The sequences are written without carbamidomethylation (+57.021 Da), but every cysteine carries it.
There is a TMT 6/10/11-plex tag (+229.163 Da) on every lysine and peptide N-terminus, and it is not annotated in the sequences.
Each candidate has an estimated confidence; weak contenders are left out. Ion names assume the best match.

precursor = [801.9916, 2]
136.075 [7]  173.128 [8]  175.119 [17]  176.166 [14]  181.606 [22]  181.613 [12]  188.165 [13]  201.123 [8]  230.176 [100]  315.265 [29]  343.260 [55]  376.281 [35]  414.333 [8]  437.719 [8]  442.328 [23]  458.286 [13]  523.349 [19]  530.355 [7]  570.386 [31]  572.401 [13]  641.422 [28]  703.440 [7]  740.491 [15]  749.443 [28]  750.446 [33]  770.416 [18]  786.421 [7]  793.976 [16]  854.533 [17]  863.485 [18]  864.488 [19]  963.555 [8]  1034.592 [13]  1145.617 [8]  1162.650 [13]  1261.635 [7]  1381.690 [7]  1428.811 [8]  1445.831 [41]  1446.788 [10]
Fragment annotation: 376.28: y_1+, 523.35: y_2+, 749.44: y_4+, 863.49: y_5+, 343.26: b_1+, 442.33: b_2+, 570.39: b_3+, 641.42: b_4+, 740.49: b_5+, 854.53: b_6+, 315.27: a_1+, 414.33: a_2+, 864.49: y_5+ isotope
Best hit: LVQAVNPEFK
Chance of being right: 0.99
Runners-up: nothing close
Elemental formula: C69[13C]8H125N15[15N]2O19
Mass error: +8.7 ppm
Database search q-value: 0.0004
From protein: Histidine--tRNA ligase (hisS, P60908)
Location: 315-324
Taxon: Escherichia coli
Measured neutral mass: 1601.969 Da
Stretches of unproven order: P7-E8

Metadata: Organism of origin: Escherichia coli. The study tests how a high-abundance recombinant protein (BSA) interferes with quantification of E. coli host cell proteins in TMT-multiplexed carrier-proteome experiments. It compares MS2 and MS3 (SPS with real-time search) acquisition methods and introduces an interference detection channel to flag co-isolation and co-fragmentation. The sample: strain: DH5-alpha; material: cell lysate digest; medium: LB broth. Enzyme: trypsin. Spectra were recorded on Orbitrap Fusion using HCD fragmentation.